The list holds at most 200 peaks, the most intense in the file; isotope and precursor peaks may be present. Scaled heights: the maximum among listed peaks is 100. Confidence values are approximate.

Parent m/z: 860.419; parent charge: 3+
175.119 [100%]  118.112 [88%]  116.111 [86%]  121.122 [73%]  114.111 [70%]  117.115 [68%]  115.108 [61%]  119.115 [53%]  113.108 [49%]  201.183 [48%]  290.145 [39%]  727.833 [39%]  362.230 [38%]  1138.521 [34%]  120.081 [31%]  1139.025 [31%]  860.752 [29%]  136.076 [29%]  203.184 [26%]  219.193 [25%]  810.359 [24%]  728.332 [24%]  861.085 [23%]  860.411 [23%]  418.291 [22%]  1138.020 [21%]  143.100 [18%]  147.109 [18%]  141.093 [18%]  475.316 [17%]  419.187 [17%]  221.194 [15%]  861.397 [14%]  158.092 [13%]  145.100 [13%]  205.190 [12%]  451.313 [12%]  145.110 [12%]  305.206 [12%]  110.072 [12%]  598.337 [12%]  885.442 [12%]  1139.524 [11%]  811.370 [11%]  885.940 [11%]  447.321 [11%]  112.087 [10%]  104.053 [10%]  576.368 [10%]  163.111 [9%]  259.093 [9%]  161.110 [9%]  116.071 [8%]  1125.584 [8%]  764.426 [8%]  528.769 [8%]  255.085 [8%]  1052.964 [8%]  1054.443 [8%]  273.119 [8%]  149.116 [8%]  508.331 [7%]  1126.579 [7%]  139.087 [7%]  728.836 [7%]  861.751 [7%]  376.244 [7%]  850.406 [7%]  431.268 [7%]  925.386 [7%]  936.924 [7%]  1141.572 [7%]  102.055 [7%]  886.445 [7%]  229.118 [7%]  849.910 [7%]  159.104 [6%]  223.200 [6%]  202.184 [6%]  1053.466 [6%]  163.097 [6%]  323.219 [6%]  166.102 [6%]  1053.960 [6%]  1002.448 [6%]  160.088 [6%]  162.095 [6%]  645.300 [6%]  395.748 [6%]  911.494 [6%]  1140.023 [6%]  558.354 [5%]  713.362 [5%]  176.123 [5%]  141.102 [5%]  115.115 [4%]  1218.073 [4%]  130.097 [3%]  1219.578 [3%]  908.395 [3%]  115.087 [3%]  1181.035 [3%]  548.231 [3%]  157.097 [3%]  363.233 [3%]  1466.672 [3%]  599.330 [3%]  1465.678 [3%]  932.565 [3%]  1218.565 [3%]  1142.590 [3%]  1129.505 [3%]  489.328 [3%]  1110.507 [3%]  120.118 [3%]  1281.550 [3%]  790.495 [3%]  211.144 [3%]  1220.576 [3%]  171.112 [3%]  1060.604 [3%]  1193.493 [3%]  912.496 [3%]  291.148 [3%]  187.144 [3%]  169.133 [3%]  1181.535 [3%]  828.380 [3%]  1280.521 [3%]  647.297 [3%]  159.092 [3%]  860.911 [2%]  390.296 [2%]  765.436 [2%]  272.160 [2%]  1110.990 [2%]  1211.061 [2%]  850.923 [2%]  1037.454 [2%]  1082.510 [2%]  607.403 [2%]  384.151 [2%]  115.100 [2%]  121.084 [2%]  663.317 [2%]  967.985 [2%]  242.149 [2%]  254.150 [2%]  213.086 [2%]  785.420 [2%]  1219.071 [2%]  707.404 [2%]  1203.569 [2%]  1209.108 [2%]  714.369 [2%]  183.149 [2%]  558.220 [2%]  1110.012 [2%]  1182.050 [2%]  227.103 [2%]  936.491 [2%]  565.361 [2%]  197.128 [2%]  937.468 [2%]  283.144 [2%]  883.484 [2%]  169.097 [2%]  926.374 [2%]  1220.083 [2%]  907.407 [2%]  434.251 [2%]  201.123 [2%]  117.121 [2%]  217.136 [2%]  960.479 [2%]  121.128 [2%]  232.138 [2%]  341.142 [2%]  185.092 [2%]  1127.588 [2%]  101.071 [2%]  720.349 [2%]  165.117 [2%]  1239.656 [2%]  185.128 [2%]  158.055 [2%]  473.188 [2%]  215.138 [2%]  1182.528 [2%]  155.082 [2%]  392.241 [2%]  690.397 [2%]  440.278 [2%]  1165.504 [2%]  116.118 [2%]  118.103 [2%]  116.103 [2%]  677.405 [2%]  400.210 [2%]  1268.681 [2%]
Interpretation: [iTRAQ8plex]-GITMGFVDLMREDYVEEDR - 99%
PTMs: an iTRAQ 8-plex tag on the N-terminus | Monoisotopic mass: 2578.2350 Da | Share of listed intensity explained: 60% | Cleavages seen: 15 of 18 | Source protein: Ribulose bisphosphate carboxylase large chain (cbbL, B0JVL8) | Organism: Microcystis aeruginosa | Neutral mass: 2578.235 Da | Stretches of unproven order: V7-D8, L9-R11
Fragment ions: 102.055 Imm-E | 104.053 Imm-M | 112.087 Imm-R-NH3 | 113.108 reporter | 114.111 reporter | 115.108 reporter | 115.115 reporter | 116.103 reporter | 116.111 reporter | 116.118 reporter | 117.115 reporter | 117.121 reporter | 118.103 reporter | 118.112 reporter | 119.115 reporter | 120.118 reporter | 121.122 reporter | 136.076 Imm-Y | 158.092 y1-NH3 | 175.119 y1 | 176.123 y1 isotope | 187.144 internal IT-CO | 197.128 internal IT-H2O | 201.123 internal DL-CO | 215.138 internal IT | 229.118 internal DL | 259.093 internal EE | 273.119 y2-NH3 | 290.145 y2 | 291.148 y2 isotope | 362.230 b1 | 363.233 b1 isotope | 419.187 y3 | 447.321 a2 | 473.188 internal VEED | 475.316 b2 | 548.231 y4 | 558.354 b3-H2O | 576.368 b3 | 647.297 y5 | 707.404 b4 | 727.833 y11++ | 728.332 y11++ isotope | 728.836 y11++ 2nd isotope | 764.426 b5 | 765.436 b5 isotope | 810.359 y6 | 860.411 p+++ | 860.752 p+++ isotope | 861.085 p+++ 2nd isotope | 885.442 b13++ | 885.940 b13++ isotope | 886.445 b13++ 2nd isotope | 911.494 b6 | 912.496 b6 isotope | 925.386 y7 | 936.924 y15++ | 1002.448 y16++ | 1052.964 y17++ | 1053.466 y17++ isotope | 1053.960 y17++ 2nd isotope | 1054.443 y8 | 1125.584 b8 | 1126.579 b8 isotope | 1127.588 b8 2nd isotope | 1193.493 y9-NH3

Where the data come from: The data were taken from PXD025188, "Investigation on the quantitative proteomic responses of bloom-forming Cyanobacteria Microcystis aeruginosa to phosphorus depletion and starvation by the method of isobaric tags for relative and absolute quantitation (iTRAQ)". This sample is of Microcystis aeruginosa origin. Recorded for this sample: strain: FACHB-905; material: cells; medium: BG-11 with varied phosphorus; time: 7 days; mixed conditions: phosphorus 5.4 mg/L (2 replicates), 0.054 mg/L (3 replicates), 0 mg/L (3 replicates); fraction: SCX fraction 10. Proteolytic enzyme: trypsin. Instrument: Q Exactive HF; fragmentation: HCD.